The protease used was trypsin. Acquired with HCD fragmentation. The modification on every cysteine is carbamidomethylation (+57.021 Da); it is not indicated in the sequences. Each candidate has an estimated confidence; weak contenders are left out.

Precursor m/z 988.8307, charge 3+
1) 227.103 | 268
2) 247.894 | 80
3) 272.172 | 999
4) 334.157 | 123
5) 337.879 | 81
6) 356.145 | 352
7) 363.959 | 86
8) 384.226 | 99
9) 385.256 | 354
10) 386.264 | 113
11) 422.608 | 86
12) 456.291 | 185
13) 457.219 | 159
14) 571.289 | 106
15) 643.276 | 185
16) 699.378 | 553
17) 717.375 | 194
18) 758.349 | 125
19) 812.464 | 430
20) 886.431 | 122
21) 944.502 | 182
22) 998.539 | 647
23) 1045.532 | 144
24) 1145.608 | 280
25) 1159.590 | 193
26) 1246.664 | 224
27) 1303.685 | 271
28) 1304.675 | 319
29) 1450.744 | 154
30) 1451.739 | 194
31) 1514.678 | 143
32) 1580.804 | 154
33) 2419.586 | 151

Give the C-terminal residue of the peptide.
It is arginine (R).

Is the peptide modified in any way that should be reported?
No modification to report.

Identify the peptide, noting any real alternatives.
IAAQWFGGITNPEEFGTFWLNEALPR
Confidence in the match: firm

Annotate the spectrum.
272.172: y2, 385.256: y3, 456.291: y4, 699.378: y6, 812.464: y7, 998.539: y8, 1145.608: y9, 1246.664: y10, 1303.685: y11, 1450.744: y12, 384.226: b4, 717.375: b6, 944.502: b9, 1045.532: b10, 1159.590: b11, 227.103: PE internal, 334.157: WF internal, 356.145: PEE internal, 457.219: AAQW internal, 1451.739: y12 isotope

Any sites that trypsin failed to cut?
None present.

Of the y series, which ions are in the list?
y2, y3, y4, y6, y7, y8, y9, y10, y11 and y12.